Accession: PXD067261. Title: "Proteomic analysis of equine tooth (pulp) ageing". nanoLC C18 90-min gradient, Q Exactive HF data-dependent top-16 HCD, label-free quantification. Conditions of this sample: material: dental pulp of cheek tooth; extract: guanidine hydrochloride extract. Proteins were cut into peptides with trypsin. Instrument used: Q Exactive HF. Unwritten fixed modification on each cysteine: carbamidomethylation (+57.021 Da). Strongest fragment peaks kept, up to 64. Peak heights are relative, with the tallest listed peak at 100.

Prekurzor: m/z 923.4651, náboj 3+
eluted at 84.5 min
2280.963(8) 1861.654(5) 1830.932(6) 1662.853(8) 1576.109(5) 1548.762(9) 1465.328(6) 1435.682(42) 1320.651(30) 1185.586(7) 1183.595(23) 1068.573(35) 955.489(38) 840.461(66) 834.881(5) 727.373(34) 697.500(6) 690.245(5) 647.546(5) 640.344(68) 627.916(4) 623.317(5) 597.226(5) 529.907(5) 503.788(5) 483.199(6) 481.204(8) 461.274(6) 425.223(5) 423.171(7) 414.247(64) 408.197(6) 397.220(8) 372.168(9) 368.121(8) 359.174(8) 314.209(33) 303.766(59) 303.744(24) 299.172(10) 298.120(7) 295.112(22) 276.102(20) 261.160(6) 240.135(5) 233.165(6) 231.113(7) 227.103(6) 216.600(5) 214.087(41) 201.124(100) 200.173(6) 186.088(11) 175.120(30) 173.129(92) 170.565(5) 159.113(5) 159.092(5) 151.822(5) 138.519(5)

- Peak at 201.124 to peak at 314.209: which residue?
  Spacing 113.085 -> leucine or isoleucine (L/I), residue mass 113.084.

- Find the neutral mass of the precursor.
  The m/z less the proton mass (1.00728), all multiplied by 3, is 2767.373 Da.

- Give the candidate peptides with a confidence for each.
  SLIFM[Oxidation]QWGQLLDHDLDLSPEPAAR (99%)

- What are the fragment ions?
  201.12 → b2
173.13 → a2
640.34 → y6
840.46 → y8
414.25 → y4
1435.68 → y13
955.49 → y9
1068.57 → y10
727.37 → y7
314.21 → b3
175.12 → y1
1320.65 → y12
1183.60 → y11
295.11 → int(FM[Oxidation])
276.10 → int(M[Oxidation]Q)
186.09 → int(GQ)
299.17 → int(GQL)
372.17 → int(QWG)
1548.76 → y14
481.20 → int(LDHD)
397.22 → y4-NH3
368.12 → int(DHD)
423.17 → int(FM[Oxidation]Q)
233.17 → int(IF-CO)
227.10 → int(PE)
261.16 → int(IF)
408.20 → int(IFM[Oxidation])
461.27 → b4
240.14 → int(PAA)
623.32 → y6-NH3
159.09 → imm W

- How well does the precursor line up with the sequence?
  Theoretical m/z 923.4619; mass error +3.4 ppm.

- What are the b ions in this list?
  b2, b3 and b4.

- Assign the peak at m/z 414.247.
  The identity of the m/z 414.247 peak is y4: the last 4 residues (PAAR), charge 1+.

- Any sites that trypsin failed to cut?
  Zero missed sites.